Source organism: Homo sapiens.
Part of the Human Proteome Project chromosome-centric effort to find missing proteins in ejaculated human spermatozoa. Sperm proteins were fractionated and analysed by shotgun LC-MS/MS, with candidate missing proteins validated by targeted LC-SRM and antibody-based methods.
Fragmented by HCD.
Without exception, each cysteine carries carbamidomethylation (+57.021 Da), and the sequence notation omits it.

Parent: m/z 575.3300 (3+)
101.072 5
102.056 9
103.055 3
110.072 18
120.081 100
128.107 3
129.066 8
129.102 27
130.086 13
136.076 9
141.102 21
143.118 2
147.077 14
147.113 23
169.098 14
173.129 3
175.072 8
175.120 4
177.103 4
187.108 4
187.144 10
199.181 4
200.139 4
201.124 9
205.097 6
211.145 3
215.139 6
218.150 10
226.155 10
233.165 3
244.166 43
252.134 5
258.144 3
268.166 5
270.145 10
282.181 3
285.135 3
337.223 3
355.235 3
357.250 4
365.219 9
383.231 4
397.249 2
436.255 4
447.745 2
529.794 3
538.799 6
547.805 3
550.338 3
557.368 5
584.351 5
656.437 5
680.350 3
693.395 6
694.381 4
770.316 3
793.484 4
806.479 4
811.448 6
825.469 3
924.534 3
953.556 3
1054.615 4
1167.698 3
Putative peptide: SSPATIINFHVTVLPK - near certain, 99%
Modified residues: none
Formula: C80H130N20O22
Theoretical neutral mass: 1722.9669 Da
Precursor mass error: +0.8 ppm
Order not fixed by the main ion series: P3-I6, N8-F9, T12-V13
Peak assignments: 147.113 = y1+ | 244.166 = y2+ | 357.250 = y3+ | 557.368 = y5+ | 656.437 = y6+ | 793.484 = y7+ | 397.249 = y7++ | 1054.615 = y9+ | 1167.698 = y10+ | 584.351 = y10++ | 175.072 = b2+ | 129.102 = y1-H2O+ | 130.086 = y1-NH3+ | 226.155 = y2-H2O+ | 147.077 = a2+ | 141.102 = PA-CO internal | 169.098 = PA internal | 173.129 = VT-CO internal | 187.144 = TI-CO internal | 201.124 = VT internal | 211.145 = LP internal | 215.139 = TI internal | 252.134 = PAT-H2O internal | 270.145 = PAT internal | 285.135 = FH internal | 383.231 = PATI internal | 110.072 = Imm-H | 120.081 = Imm-F